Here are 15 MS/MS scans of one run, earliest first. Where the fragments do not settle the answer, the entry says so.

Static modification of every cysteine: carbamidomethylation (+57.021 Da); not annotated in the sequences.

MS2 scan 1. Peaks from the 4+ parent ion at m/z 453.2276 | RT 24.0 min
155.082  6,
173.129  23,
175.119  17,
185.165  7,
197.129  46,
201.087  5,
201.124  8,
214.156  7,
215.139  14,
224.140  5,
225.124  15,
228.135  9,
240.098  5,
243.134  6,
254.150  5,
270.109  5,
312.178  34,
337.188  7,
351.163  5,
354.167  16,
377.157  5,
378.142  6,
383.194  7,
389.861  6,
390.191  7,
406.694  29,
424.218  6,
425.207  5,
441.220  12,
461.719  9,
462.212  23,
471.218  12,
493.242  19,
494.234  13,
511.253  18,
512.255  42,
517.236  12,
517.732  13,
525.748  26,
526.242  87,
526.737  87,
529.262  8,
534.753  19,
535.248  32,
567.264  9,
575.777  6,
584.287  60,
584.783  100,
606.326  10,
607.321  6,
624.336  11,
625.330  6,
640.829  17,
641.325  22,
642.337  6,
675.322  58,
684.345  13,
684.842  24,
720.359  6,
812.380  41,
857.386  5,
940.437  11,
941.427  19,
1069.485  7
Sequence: QLEASLVQQ(deam)HYAEHR, probable, 90%; alternatively QLEASLVQ(deam)QHYAEHR, outside chance, 5%
Share of listed intensity explained: 73%
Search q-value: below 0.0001
Order taken from the database: Q1-E3
Fragment annotation for the first candidate:
* 173.129 = SL-CO internal
* 175.119 = y1
* 201.087 = EA internal
* 201.124 = SL internal
* 214.156 = a2
* 215.139 = LE-CO internal
* 224.140 = b2-H2O
* 225.124 = b2-NH3
* 228.135 = VQ internal
* 243.134 = LE internal
* 312.178 = y2
* 354.167 = b3-NH3
* 390.191 = y9+++
* 406.694 = y6++
* 424.218 = b4-H2O
* 425.207 = b4-NH3
* 441.220 = y3
* 462.212 = y7-H2O++
* 471.218 = y7++
* 494.234 = VQQ(deam)H internal
* 511.253 = b5-H2O
* 512.255 = y4
* 526.242 = y8-H2O++
* 526.737 = y8-NH3++
* 529.262 = b5
* 535.248 = y8++
* 575.777 = y9-H2O++
* 584.783 = y9++
* 624.336 = b6-H2O
* 625.330 = b6-NH3
* 640.829 = b11-H2O++
* 641.325 = y10++
* 642.337 = b6
* 675.322 = y5
* 684.842 = y11++
* 720.359 = y12++
* 812.380 = y6
* 941.427 = y7
* 1069.485 = y8

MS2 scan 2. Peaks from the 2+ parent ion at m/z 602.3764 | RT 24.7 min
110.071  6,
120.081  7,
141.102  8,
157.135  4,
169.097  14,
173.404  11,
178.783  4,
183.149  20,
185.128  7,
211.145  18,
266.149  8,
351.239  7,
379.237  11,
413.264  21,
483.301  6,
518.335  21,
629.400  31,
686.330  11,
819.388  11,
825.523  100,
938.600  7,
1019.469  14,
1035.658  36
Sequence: PAPLPVPVTGKK, probable, 85%
Share of listed intensity explained: 79%
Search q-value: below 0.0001
Specificity: one end was not made by the enzyme
Order taken from the database: P1-A2, P5-V6, P7-K12
Fragment annotation:
* 141.102 = a2
* 169.097 = b2
* 183.149 = PL-CO internal
* 211.145 = PL internal
* 266.149 = b3
* 351.239 = a4
* 379.237 = b4
* 413.264 = y8++
* 518.335 = y10++
* 629.400 = y6
* 825.523 = y8
* 938.600 = y9
* 1035.658 = y10

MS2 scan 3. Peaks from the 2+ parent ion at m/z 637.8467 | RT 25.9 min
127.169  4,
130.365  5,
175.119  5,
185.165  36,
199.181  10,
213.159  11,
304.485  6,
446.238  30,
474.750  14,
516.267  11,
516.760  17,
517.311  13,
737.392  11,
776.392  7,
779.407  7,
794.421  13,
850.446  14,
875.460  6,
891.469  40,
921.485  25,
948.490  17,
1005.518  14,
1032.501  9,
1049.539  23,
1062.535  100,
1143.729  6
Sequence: VIGGGPGGYSAAIR, secure, 99%
Share of listed intensity explained: 67%
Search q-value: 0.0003
Specificity: one end was not made by the enzyme
Order taken from the database: V1-I2, G8-Y9, S10-I13
Fragment annotation:
* 175.119 = y1
* 185.165 = a2
* 213.159 = b2
* 446.238 = y9++
* 474.750 = y10++
* 517.311 = y5
* 737.392 = y7
* 794.421 = y8
* 891.469 = y9
* 948.490 = y10
* 1005.518 = y11
* 1062.535 = y12

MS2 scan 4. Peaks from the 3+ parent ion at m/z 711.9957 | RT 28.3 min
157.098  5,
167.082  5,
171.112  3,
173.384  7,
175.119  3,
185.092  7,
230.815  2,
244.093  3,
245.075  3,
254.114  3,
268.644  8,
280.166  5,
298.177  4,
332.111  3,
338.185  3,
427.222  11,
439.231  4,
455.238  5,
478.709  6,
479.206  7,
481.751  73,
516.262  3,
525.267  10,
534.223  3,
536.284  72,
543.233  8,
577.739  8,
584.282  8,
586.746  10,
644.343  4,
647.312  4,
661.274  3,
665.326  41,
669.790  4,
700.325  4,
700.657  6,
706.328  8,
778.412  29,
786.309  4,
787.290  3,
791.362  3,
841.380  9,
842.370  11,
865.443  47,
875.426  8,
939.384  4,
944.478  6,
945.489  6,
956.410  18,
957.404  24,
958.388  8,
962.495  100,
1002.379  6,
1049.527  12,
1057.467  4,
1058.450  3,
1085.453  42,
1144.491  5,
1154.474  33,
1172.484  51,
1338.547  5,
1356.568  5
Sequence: AVFHEQ(deam)EDQSPSLEPTYR, probable, 85%; alternatively AVFHEQEDQ(deam)SPSLEPTYR, outside chance, 10%
Share of listed intensity explained: 87%
Order taken from the database: A1-V2, F3-H4, Q6-E7
Fragment annotation for the first candidate:
* 157.098 = SP-CO internal
* 167.082 = SP-H2O internal
* 171.112 = b2
* 175.119 = y1
* 185.092 = SP internal
* 244.093 = DQ internal
* 245.075 = ED internal
* 268.644 = y4++
* 280.166 = PSL-H2O internal
* 298.177 = PSL internal
* 338.185 = y2
* 427.222 = PSLE internal
* 439.231 = y3
* 455.238 = b4
* 479.206 = b8++
* 481.751 = y8++
* 516.262 = y9-H2O++
* 525.267 = y9++
* 534.223 = b9-H2O++
* 536.284 = y4
* 543.233 = b9++
* 577.739 = b10-H2O++
* 584.282 = b5
* 586.746 = b10++
* 647.312 = y5-H2O
* 665.326 = y5
* 669.790 = b12-H2O++
* 706.328 = precursor-NH3+++
* 778.412 = y6
* 842.370 = b7
* 865.443 = y7
* 939.384 = b8-H2O
* 944.478 = y8-H2O
* 945.489 = y8-H2O iso1
* 957.404 = b8
* 962.495 = y8
* 1049.527 = y9
* 1085.453 = b9
* 1144.491 = a10
* 1154.474 = b10-H2O
* 1172.484 = b10
* 1338.547 = b12-H2O
* 1356.568 = b12

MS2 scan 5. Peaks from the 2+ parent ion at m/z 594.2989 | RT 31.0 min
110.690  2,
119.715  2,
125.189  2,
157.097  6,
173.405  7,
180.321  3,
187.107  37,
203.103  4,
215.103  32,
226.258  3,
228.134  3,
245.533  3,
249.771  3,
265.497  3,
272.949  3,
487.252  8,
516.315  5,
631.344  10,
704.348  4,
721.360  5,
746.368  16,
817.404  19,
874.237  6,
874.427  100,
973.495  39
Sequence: DVVGADDLVER, secure, 99%
Share of listed intensity explained: 84%
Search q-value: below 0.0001
Specificity: one end was not made by the enzyme
Order taken from the database: D1-V2, L8-R11
Fragment annotation:
* 157.097 = VG internal
* 187.107 = a2
* 215.103 = b2
* 228.134 = VGA internal
* 487.252 = y9++
* 516.315 = y4
* 631.344 = y5
* 746.368 = y6
* 817.404 = y7
* 874.427 = y8
* 973.495 = y9

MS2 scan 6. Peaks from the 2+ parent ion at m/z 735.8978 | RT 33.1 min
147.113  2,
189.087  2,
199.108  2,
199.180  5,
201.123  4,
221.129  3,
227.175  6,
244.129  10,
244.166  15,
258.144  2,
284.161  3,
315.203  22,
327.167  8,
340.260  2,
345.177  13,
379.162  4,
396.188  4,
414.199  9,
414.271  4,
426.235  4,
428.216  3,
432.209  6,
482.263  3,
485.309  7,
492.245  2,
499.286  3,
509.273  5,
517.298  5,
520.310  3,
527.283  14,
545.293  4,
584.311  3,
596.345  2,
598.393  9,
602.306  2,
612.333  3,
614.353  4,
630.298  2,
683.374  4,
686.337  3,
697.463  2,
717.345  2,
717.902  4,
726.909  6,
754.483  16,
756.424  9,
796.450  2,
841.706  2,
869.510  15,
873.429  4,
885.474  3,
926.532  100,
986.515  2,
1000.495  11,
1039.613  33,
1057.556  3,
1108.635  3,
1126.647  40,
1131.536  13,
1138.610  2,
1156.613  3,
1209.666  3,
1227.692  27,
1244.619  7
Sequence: LLIMDEPSAGLSPK, probable, 90%
Share of listed intensity explained: 14%
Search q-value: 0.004
Specificity: one end was not made by the enzyme
Order taken from the database: P7-S12
Fragment annotation:
* 147.113 = y1
* 199.180 = a2
* 227.175 = b2
* 244.166 = y2
* 340.260 = b3
* 756.424 = y8
* 885.474 = y9
* 1000.495 = y10
* 1131.536 = y11
* 1244.619 = y12

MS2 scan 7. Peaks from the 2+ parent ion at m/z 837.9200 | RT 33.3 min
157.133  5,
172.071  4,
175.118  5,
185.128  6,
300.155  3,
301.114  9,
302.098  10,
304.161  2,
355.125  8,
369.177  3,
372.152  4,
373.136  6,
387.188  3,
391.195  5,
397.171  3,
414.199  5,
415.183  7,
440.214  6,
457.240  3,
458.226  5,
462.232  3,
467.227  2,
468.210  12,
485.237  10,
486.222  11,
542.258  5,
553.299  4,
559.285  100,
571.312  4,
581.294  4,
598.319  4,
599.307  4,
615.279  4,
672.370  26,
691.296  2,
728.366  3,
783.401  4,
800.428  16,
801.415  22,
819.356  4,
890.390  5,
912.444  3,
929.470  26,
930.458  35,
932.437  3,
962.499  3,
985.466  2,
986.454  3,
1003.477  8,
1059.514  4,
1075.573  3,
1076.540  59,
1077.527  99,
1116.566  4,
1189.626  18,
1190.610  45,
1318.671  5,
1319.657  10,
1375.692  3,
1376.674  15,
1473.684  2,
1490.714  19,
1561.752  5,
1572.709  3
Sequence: IAN(deam)GEIFEQIPASER, probable, 90%; alternatively IANGEIFEQ(deam)IPASER, outside chance, 5%
Share of listed intensity explained: 56%
Order taken from the database: none
Fragment annotation for the first candidate:
* 157.133 = a2
* 175.118 = y1
* 185.128 = b2
* 300.155 = b3
* 302.098 = N(deam)GE internal
* 304.161 = y2
* 373.136 = AN(deam)GE internal
* 391.195 = y3
* 415.183 = N(deam)GEI internal
* 458.226 = a5
* 462.232 = y4
* 468.210 = b5-H2O
* 486.222 = b5
* 542.258 = y5-NH3
* 559.285 = y5
* 571.312 = a6
* 581.294 = b6-H2O
* 599.307 = b6
* 672.370 = y6
* 728.366 = b7-H2O
* 783.401 = y7-NH3
* 800.428 = y7
* 912.444 = y8-NH3
* 929.470 = y8
* 985.466 = b9-H2O
* 986.454 = b9-NH3
* 1003.477 = b9
* 1059.514 = y9-NH3
* 1076.540 = y9
* 1116.566 = b10
* 1189.626 = y10
* 1318.671 = y11
* 1375.692 = y12
* 1473.684 = y13-NH3
* 1490.714 = y13
* 1561.752 = y14

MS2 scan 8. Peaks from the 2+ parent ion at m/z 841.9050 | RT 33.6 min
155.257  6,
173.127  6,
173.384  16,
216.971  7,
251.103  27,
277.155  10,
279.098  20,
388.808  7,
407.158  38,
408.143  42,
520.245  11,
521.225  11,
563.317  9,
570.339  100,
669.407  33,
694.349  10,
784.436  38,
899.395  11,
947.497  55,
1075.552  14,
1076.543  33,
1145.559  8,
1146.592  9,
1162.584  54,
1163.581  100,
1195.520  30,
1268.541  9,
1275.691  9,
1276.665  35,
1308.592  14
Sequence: DYQISQ(deam)YDVPINAR, probable, 95%
Share of listed intensity explained: 73%
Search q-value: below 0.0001
Order taken from the database: D1-Y2, P10-R14
Fragment annotation:
* 251.103 = a2
* 279.098 = b2
* 407.158 = b3
* 408.143 = Q(deam)YD internal
* 520.245 = b4
* 570.339 = y5
* 669.407 = y6
* 694.349 = y12-NH3++
* 784.436 = y7
* 899.395 = b7
* 947.497 = y8
* 1076.543 = y9
* 1145.559 = y10-H2O
* 1163.581 = y10
* 1276.665 = y11

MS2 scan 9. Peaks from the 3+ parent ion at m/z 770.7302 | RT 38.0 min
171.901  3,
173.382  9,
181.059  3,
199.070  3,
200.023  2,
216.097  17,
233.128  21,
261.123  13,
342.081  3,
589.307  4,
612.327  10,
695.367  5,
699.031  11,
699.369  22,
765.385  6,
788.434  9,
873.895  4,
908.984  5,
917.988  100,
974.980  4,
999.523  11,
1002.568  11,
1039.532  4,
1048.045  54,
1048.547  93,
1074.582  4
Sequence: TNPYPYSVTAAKN(deam)LLTSHGFK, uncertain, 45%
Fragment annotation:
* 199.070 = b2-NH3
* 216.097 = b2
* 233.128 = PY-CO internal
* 261.123 = PY internal
* 699.031 = y19+++
* 699.369 = y19+++ iso1
* 908.984 = y17-H2O++
* 917.988 = y17++
* 999.523 = y18++
* 1039.532 = y19-NH3++
* 1048.045 = y19++
* 1048.547 = y19++ iso1

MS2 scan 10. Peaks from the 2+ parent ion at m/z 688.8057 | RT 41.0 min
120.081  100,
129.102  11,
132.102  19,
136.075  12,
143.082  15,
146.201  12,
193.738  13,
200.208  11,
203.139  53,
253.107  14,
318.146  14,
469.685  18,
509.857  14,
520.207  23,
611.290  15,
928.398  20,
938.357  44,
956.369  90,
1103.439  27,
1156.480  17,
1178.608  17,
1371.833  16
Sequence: SDVAM(ox)YDSAFAAL, probable, 90%
Share of listed intensity explained: 69%
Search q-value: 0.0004
Specificity: one end was not made by the enzyme
Order taken from the database: S1-M5, Y6-A9
Fragment annotation:
* 120.081 = immonium F
* 132.102 = y1
* 136.075 = immonium Y
* 143.082 = AA internal
* 203.139 = y2
* 318.146 = VAM(ox) internal
* 520.207 = b5
* 938.357 = b9-H2O
* 956.369 = b9
* 1103.439 = b10

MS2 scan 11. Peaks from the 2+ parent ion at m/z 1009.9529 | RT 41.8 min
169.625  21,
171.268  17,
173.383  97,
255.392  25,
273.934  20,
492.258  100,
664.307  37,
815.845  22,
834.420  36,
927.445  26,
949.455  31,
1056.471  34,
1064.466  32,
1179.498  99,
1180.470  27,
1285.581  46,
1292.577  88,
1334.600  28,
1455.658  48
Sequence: ISFTDYLDDDGLGN(deam)GPYR, probable, 90%
Share of listed intensity explained: 56%
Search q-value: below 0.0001
Order taken from the database: I1-D5, G11-L12, G13-N14, G15-R18
Fragment annotation:
* 492.258 = y4
* 664.307 = y6
* 834.420 = y8
* 949.455 = y9
* 1064.466 = y10
* 1179.498 = y11
* 1292.577 = y12
* 1455.658 = y13

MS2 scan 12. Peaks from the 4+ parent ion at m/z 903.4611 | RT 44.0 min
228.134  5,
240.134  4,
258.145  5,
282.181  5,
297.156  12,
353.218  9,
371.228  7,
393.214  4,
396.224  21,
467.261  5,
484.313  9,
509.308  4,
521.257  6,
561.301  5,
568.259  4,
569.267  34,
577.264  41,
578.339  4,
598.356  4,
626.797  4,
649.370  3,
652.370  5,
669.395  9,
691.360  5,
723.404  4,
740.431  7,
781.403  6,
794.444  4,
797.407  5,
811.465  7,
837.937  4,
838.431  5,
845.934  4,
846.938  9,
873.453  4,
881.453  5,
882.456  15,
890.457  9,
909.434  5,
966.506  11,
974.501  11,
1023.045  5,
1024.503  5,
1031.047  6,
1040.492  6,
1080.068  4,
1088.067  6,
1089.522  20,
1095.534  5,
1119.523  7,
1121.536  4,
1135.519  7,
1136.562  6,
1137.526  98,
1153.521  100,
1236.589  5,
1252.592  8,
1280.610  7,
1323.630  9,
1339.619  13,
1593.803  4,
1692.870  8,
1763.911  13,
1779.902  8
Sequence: ELAADLGRPPTEDEIAVASN(deam)LSHSQLADVRHAAR, outside chance, 25%; alternatively ELAADLGRPPTEDEIAVASNLSHSQ(deam)LADVRHAAR, outside chance, 20%; alternatively ELAADLGRPPTEDEIAVASNLSHSQLADVRHAAR isolated at M+1, outside chance, 15%
Fragment annotation for the first candidate:
* 561.301 = b11++
* 838.431 = y15++
* 873.453 = y16-NH3++

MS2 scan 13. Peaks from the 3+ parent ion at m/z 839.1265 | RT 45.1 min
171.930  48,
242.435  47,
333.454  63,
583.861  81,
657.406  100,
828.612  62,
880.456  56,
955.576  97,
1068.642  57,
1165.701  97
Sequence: VTEHAGVDLSQVNPLAQVLAGLQR, uncertain, 60%
Fragment annotation:
* 657.406 = y6
* 880.456 = b17++
* 955.576 = y9
* 1068.642 = y10
* 1165.701 = y11

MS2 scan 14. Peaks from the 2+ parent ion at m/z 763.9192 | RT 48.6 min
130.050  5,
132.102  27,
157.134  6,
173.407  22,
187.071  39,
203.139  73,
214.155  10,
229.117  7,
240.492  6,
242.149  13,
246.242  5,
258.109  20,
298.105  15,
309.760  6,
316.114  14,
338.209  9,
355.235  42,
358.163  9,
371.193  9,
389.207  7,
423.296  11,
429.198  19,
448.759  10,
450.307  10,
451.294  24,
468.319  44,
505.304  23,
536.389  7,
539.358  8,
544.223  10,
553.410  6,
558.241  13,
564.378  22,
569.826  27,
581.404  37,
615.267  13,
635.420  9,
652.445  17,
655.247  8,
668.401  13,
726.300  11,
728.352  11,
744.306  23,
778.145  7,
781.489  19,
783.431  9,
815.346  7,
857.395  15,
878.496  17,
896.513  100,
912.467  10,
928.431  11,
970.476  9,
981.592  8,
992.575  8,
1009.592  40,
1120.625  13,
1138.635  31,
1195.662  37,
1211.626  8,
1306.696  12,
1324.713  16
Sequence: QLLIIAEDLEGEAL, secure, 99%
Share of listed intensity explained: 74%
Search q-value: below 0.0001
Specificity: one end was not made by the enzyme
Order taken from the database: Q1-L2
Fragment annotation:
* 132.102 = y1
* 187.071 = EG internal
* 203.139 = y2
* 214.155 = a2
* 229.117 = DL internal
* 242.149 = b2
* 258.109 = GEA internal
* 298.105 = AED-H2O internal
* 316.114 = AED internal
* 338.209 = b3-NH3
* 355.235 = b3
* 358.163 = EDL internal
* 371.193 = y4-H2O
* 389.207 = y4
* 429.198 = IAED internal
* 450.307 = b4-H2O
* 451.294 = b4-NH3
* 468.319 = b4
* 553.410 = a5
* 564.378 = b5-NH3
* 581.404 = b5
* 635.420 = b6-NH3
* 652.445 = b6
* 728.352 = y7-H2O
* 781.489 = b7
* 857.395 = y8-H2O
* 878.496 = b8-H2O
* 896.513 = b8
* 928.431 = y9-H2O
* 992.575 = b9-NH3
* 1009.592 = b9
* 1120.625 = b10-H2O
* 1138.635 = b10
* 1195.662 = b11
* 1306.696 = b12-H2O
* 1324.713 = b12

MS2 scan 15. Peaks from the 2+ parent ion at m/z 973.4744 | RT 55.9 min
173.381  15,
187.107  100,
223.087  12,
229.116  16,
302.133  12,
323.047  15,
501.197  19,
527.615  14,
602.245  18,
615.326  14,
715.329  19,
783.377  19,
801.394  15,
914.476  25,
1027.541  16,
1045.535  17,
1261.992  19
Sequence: DLISSVDALMLTGGGDVDPA, probable, 90%
Share of listed intensity explained: 55%
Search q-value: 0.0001
Specificity: one end was not made by the enzyme
Order taken from the database: D1-L2, I3-V6, D7-A8, M10-V17, P19-A20
Fragment annotation:
* 187.107 = y2
* 229.116 = b2
* 302.133 = y3
* 615.326 = b6
* 783.377 = b8-H2O
* 801.394 = b8
* 914.476 = b9

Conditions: Sample species: Ferrimicrobium acidiphilum DSM 19497. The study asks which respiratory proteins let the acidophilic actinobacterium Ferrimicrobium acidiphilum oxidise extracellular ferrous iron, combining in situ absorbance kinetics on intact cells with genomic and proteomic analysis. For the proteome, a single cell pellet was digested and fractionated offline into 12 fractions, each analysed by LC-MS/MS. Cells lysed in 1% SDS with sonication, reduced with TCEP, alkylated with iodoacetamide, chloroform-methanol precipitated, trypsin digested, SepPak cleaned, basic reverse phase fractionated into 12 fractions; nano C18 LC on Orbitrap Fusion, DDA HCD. Recorded for this sample: strain: DSM 19497; material: cells. Digestion was done with trypsin. Run on Orbitrap Fusion, fragmented with HCD.